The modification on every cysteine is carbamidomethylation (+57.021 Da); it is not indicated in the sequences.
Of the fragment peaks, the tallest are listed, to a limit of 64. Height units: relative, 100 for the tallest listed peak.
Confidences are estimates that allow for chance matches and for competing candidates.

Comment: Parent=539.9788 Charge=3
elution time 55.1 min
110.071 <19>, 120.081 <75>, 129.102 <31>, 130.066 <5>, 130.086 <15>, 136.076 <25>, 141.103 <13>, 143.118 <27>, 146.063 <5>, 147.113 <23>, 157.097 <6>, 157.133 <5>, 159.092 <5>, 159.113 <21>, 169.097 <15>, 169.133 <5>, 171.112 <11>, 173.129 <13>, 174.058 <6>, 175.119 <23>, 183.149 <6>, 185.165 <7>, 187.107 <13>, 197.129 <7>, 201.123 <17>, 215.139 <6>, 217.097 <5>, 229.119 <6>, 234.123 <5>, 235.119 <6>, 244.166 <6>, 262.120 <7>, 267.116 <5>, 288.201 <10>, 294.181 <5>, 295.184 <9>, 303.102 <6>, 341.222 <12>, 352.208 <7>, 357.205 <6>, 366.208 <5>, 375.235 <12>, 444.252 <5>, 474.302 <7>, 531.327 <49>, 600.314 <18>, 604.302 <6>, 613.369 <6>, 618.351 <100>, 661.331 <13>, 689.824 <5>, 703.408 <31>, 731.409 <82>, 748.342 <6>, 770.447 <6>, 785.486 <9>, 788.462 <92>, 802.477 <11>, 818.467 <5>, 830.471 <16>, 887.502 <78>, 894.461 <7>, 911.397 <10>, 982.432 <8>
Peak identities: 175.12 = y1 +R | 288.20 = y2 +L | 375.24 = y3 +S | 474.30 = y4 +V | 531.33 = y5 +G | 618.35 = y6 +S | 788.46 = y8 +GL | 444.25 = b4 | 731.41 = b7 +SSI | 366.21 = b7²⁺ | 830.47 = b8 +V | 887.50 = b9 +G | 770.45 = y8-H2O | 600.31 = b6-H2O | 357.21 = b7-H2O²⁺ | 703.41 = a7 | 802.48 = a8 | 129.10 = internal-VG-CO | 143.12 = internal-GL-CO | 157.10 = internal-VG | 159.11 = internal-VS-CO | 169.10 = internal-VS-H2O | 171.11 = internal-GL | 173.13 = internal-SL-CO | 187.11 = internal-VS | 201.12 = internal-SL
Best candidate: SRSLSSIVGLSGVSLR (confidence 99%)
Elemental formula: C68H124N22O23; Calculated monoisotopic mass: 1616.9210 Da; Intensity explained: 65%; Bonds covered: 10 of 15; Protein match: Voltage-gated potassium channel KCNC3 (Kcnc3, Q63959); Taxon: Mus musculus; Observed mass: 1616.915 Da

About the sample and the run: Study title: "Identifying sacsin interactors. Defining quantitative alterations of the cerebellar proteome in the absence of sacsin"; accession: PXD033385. The study covers Homo sapiens and Mus musculus. Conditions of this sample: strain: C57BL/6; material: cerebellum; genotype: wild type; extract: whole tissue lysate (8 M urea); method: Orbitrap Exploris 480. The peptides result from digestion with trypsin. Which fragmentation method? HCD.